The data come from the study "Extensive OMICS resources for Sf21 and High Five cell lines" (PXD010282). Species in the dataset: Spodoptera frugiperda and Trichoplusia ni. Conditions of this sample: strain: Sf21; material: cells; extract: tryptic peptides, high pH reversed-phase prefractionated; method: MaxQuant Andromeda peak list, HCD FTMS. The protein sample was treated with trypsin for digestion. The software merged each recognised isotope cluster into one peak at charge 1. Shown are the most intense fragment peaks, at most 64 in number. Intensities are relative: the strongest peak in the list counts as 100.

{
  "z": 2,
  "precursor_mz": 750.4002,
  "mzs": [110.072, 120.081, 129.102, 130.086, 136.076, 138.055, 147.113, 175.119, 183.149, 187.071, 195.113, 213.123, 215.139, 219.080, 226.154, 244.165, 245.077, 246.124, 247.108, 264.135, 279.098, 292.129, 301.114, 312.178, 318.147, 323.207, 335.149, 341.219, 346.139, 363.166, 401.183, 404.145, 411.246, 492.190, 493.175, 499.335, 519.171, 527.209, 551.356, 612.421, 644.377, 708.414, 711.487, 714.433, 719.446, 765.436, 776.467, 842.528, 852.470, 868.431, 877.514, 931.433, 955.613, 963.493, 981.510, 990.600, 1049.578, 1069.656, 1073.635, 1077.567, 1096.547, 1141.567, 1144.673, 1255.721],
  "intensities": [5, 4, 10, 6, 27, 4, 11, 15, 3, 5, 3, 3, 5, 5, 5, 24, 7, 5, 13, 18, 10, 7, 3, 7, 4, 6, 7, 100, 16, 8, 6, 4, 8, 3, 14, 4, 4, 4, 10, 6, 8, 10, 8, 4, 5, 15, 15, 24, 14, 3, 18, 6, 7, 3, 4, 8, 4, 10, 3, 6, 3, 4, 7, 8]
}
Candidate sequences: {"QYAM[Oxidation]LTGPAPLPPK": "high, 99%"}
PTMs: oxidation on M4 | Calculated mass: 1498.7854 Da | Share of listed intensity explained: 56% | Cleavages seen: 10 of 13 | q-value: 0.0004 | Precursor neutral mass: 1498.786 Da
Peak annotations:
| m/z | ion |
|---|---|
| 147.113 | y(1)+ |
| 244.165 | y(2)+ |
| 341.219 | y(3)+ |
| 551.356 | y(5)+ |
| 719.446 | y(7)+ |
| 776.467 | y(8)+ |
| 877.514 | y(9)+ |
| 990.600 | y(10)+ |
| 292.129 | b(2)+ |
| 363.166 | b(3)+ |
| 129.102 | y(1)-H2O+ |
| 130.086 | y(1)-NH3+ |
| 226.154 | y(2)-H2O+ |
| 323.207 | y(3)-H2O+ |
| 1073.635 | y(11)-CH4SO+ |
| 1144.673 | y(12)-CH4SO+ |
| 346.139 | b(3)-NH3+ |
| 492.190 | b(4)-H2O+ |
| 493.175 | b(4)-NH3+ |
| 931.433 | b(9)-H2O+ |
| 1141.567 | b(11)-H2O+ |
| 264.135 | a(2)+ |
| 195.113 | PP internal |
| 215.139 | LT internal |
| 219.080 | AM[Oxidation] internal |
| 136.076 | imm Y |